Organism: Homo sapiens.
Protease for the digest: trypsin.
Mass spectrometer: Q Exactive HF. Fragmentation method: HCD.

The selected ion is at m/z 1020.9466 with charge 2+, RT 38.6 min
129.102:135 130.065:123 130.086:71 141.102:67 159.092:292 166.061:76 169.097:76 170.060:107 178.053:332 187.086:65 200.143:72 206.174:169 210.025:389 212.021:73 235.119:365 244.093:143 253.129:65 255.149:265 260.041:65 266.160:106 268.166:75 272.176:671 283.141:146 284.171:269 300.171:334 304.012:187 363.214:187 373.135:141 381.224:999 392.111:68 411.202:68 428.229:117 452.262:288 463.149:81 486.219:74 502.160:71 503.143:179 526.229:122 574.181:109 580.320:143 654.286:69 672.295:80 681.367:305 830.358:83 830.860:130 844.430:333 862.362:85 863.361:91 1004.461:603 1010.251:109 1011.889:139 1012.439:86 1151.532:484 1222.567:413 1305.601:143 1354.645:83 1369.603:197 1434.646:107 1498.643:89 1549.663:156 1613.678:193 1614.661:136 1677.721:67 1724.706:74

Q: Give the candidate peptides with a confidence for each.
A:
1. WLQDEM[+15.9949]AFC[+57.0215]YTQAPHK: strong, 90%

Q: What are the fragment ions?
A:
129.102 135 y1-H2O
130.065 123 none
130.086 71 y1-NH3
141.102 67 internal AP-CO
159.092 292 imm. W
166.061 76 none
169.097 76 internal AP
170.060 107 none
178.053 332 none
187.086 65 none
200.143 72 none
206.174 169 none
210.025 389 none
212.021 73 none
235.119 365 internal PH
244.093 143 internal QD
253.129 65 none
255.149 265 none
260.041 65 none
266.160 106 y2-H2O
268.166 75 none
272.176 671 a2
283.141 146 none
284.171 269 y2
300.171 334 b2
304.012 187 none
363.214 187 y3-H2O
373.135 141 internal QDE
381.224 999 y3
392.111 68 internal DEM[+15.9949]
411.202 68 b3-NH3
428.229 117 b3
452.262 288 y4
463.149 81 internal DEM[+15.9949]A
486.219 74 internal LQDE
502.160 71 none
503.143 179 none
526.229 122 b4-NH3
574.181 109 none
580.320 143 y5
654.286 69 b5-H2O
672.295 80 b5
681.367 305 y6
830.358 83 none
830.860 130 none
844.430 333 y7
862.362 85 y14-H2O^2
863.361 91 none
1004.461 603 y8
1010.251 109 none
1011.889 139 none
1012.439 86 precursor-NH3^2
1151.532 484 y9
1222.567 413 y10
1305.601 143 y11-CH4SO
1354.645 83 none
1369.603 197 y11
1434.646 107 y12-CH4SO
1498.643 89 y12
1549.663 156 y13-CH4SO
1613.678 193 y13
1614.661 136 none
1677.721 67 y14-CH4SO
1724.706 74 y14-NH3

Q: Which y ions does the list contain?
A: y2, y3, y4, y5, y6, y7, y8, y9, y10, y11, y12 and y13.

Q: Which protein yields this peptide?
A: Inactive protein-arginine deiminase type-6 (PADI6, Q6TGC4), residues 356 to 371.

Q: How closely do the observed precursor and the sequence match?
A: The calculated m/z is 1020.9508, so the error is -4.1 ppm.

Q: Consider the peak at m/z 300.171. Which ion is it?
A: The ion at m/z 300.171 is b2, corresponding to the first 2 residues (WL), charge 1+.